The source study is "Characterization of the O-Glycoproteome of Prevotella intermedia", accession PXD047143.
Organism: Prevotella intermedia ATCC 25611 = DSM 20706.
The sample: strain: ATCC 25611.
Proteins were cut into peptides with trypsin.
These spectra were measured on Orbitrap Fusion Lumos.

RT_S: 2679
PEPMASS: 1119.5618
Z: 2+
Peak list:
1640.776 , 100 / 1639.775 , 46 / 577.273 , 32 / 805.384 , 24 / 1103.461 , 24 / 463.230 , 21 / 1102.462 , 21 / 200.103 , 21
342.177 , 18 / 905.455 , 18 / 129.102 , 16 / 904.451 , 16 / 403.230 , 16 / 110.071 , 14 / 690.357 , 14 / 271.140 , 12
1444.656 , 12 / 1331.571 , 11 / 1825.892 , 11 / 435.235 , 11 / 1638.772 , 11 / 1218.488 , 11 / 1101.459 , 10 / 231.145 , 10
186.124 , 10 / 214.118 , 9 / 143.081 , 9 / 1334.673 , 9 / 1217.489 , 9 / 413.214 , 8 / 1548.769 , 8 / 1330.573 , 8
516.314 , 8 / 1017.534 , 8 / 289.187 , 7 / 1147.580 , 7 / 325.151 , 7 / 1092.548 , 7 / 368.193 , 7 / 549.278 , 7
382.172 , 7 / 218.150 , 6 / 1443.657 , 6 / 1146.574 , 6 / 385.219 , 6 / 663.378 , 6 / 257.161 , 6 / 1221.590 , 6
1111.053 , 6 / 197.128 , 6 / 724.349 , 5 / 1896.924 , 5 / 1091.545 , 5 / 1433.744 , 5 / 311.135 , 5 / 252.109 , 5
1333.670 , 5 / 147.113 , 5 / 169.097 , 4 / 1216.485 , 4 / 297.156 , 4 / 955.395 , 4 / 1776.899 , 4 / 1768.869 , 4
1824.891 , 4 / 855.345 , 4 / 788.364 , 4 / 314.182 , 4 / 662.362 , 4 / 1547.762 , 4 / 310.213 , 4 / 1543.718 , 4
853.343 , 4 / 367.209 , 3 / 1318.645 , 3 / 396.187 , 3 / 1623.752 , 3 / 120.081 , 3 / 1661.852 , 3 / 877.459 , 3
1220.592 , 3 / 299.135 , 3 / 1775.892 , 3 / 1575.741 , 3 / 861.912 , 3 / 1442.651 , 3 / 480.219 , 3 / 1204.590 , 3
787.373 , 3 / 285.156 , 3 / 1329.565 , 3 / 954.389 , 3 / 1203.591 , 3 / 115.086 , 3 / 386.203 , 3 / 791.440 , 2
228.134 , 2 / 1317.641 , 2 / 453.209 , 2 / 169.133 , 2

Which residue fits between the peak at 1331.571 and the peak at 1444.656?
The gap is 113.085, which matches leucine or isoleucine (L/I), residue mass 113.084.

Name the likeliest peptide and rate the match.
AAAQAGKPVLLDFTGFGCVNCR, confident, 99%

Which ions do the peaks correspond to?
{"115.086": "a2", "120.081": "imm F", "143.081": "b2", "186.124": "a3", "214.118": "b3", "325.151": "b4-NH3", "342.177": "b4", "396.187": "b5-NH3", "413.214": "b5", "453.209": "b6-NH3", "855.345": "y8", "904.451": "y17-H2O++", "1103.461": "y10", "1111.053": "prec-NH3++", "1218.488": "y11", "1331.571": "y12", "1444.656": "y13", "1543.718": "y14", "1623.752": "y15-NH3", "1640.776": "y15", "1768.869": "y16", "1825.892": "y17", "1896.924": "y18"}